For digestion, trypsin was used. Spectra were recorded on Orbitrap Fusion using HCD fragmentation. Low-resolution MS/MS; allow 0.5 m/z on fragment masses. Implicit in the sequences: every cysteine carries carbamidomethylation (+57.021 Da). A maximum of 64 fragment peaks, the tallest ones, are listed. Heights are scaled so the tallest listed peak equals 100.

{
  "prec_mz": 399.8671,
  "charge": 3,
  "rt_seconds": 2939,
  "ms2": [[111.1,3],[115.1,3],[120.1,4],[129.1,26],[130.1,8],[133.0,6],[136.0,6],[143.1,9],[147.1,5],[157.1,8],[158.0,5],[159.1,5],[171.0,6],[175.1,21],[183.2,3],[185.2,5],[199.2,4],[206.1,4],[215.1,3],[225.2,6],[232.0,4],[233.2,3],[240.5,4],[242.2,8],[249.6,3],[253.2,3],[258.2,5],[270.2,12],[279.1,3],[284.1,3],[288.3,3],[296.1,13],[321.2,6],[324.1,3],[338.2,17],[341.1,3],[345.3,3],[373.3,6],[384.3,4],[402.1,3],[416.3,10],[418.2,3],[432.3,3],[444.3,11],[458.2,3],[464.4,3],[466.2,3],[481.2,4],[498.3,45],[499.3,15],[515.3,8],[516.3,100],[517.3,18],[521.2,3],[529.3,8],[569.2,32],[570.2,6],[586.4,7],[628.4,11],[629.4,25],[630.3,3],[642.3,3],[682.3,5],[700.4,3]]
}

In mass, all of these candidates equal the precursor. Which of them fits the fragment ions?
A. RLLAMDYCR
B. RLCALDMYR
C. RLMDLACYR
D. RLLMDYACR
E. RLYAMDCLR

C fits best. The number of matched b and y ions is 9 for A, 8 for B, 14 for C, 9 for D and 6 for E.

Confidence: almost certain, 99%
Ions assigned:
- 516.3: b4
- 498.3: y3
- 569.2: y4
- 129.1: a1
- 629.4: b5
- 175.1: y1
- 517.3: b4 isotope
- 338.2: y2
- 499.3: y3 isotope
- 270.2: b2
- 157.1: y1-H2O
- 242.2: a2
- 570.2: y4 isotope
- 321.2: y2-NH3
- 373.3: a3
- 682.3: y5
- 481.2: y3-NH3
- 384.3: b3-NH3
- 630.3: b5 isotope
- 700.4: b6
- 521.2: y8++
- 253.2: b2-NH3